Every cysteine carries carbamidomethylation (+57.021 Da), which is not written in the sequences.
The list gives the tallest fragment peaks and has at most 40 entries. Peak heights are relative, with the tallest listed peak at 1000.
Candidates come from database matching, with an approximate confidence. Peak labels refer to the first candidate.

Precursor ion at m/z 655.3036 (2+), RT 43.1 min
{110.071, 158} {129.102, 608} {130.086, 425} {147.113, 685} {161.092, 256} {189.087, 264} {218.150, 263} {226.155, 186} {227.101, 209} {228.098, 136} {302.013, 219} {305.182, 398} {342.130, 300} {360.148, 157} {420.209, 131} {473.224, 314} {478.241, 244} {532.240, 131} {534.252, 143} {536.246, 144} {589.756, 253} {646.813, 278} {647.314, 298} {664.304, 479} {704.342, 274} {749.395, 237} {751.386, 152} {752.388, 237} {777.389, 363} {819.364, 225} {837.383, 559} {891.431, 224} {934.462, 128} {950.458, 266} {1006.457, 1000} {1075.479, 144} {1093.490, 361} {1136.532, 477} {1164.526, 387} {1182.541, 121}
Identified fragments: [(473.22, "y(4)"), (950.46, "y(8)"), (189.09, "b(2)"), (360.15, "b(4)"), (837.38, "b(8)"), (532.24, "b(10)²⁺"), (589.76, "b(11)²⁺"), (228.10, "b(3)-H2O"), (704.34, "b(7)-H2O"), (819.36, "b(8)-H2O"), (161.09, "a(2)"), (342.13, "internal-DPE"), (478.24, "internal-PKHD"), (110.07, "imm(H)")]
Proposed sequence: TSGNPKHDPEDL (prob. 90%)
Modified residues: none | Formula: C54H84N16O22 | Matched intensity: 30% | Cleavages seen: 5 of 11 | Protein: Protein canopy homolog 4 (Cnpy4, Q8BQ47) | Position in protein: 234-245 | Protein's organism: Mus musculus | Neutral mass: 1308.593 Da | Order not fixed by the main ion series: T1-S2, G3-N4, P5-D8, P9-E10
Further peaks fit a co-eluting peptide: SREYQLNDSAK/2 at m/z 655.82, with y(1) 147.11, y(2) 218.15, y(3) 305.18, y(4) 420.21, y(5) 534.25, b(4) 536.25, b(5) 664.30, b(6) 777.39, b(7) 891.43, b(8) 1006.46, b(9) 1093.49, b(10) 1164.53

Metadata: The analysed material came from Mus musculus. The sample was digested using trypsin. Instrument = Orbitrap Exploris 480; fragmentation = HCD.